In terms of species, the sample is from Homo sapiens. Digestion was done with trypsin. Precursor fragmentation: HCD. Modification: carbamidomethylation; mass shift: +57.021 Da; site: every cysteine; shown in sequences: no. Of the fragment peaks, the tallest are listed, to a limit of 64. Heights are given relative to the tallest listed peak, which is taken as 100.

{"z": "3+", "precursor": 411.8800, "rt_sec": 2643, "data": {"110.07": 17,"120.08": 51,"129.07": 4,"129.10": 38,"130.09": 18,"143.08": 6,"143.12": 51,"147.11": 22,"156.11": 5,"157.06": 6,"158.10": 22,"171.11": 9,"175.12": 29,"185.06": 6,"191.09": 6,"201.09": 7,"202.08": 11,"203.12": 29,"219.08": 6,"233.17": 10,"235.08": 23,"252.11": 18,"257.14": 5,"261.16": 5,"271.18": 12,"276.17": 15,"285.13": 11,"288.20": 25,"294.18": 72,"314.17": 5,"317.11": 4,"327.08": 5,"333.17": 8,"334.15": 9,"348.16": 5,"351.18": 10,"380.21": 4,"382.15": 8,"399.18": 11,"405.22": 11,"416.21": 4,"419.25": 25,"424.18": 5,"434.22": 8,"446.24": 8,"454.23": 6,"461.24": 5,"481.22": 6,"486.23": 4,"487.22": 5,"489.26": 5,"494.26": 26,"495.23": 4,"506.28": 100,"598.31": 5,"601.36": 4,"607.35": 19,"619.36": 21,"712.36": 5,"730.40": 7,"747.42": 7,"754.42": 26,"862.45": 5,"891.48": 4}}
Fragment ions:
| m/z | ion |
|---|---|
| 175.12 | y1 +R |
| 288.20 | y2 +L |
| 419.25 | y3 +M |
| 506.28 | y4 +S |
| 619.36 | y5 +L |
| 747.42 | y6 +Q |
| 862.45 | y7 +D |
| 171.11 | b2 +GL |
| 487.22 | b5 +NSD |
| 271.18 | y2-NH3 |
| 489.26 | y4-NH3 |
| 730.40 | y6-NH3 |
| 143.12 | a2 |
| 317.11 | internal NSD |
Top hit: GLNSDQLSMLR
Certainty: very strong, 99%
Mods: none
Chemical formula: C50H88N16O18S
Calculated mass: 1232.6183 Da
Precursor error: -0.1 ppm
Explained intensity: 33%
Bonds covered: 8 of 10
From protein: Signal transducer and activator of transcription 2 (STAT2, P52630)